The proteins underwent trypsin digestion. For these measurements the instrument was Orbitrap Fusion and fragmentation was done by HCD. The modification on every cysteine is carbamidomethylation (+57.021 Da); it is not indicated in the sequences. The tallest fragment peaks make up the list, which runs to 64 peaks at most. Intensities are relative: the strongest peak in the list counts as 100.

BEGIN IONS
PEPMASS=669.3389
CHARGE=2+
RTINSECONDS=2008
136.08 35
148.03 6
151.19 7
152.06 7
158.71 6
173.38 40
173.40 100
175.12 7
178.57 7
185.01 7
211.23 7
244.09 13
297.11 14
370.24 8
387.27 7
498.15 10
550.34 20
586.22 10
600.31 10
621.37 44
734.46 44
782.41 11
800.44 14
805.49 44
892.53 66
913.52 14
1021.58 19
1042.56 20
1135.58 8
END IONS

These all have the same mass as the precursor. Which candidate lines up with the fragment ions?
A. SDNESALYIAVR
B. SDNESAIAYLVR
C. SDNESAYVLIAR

Option B: SDNESAIAYLVR. Matches among the b and y ions: 6 for A, 8 for B and 5 for C.

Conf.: 99%
Fragment ions: 136.08 = imm. Y | 175.12 = y(1) | 244.09 = NE internal | 387.27 = y(3) | 550.34 = y(4) | 586.22 = b(6)-H2O | 621.37 = y(5) | 734.46 = y(6) | 805.49 = y(7) | 892.53 = y(8) | 1021.58 = y(9)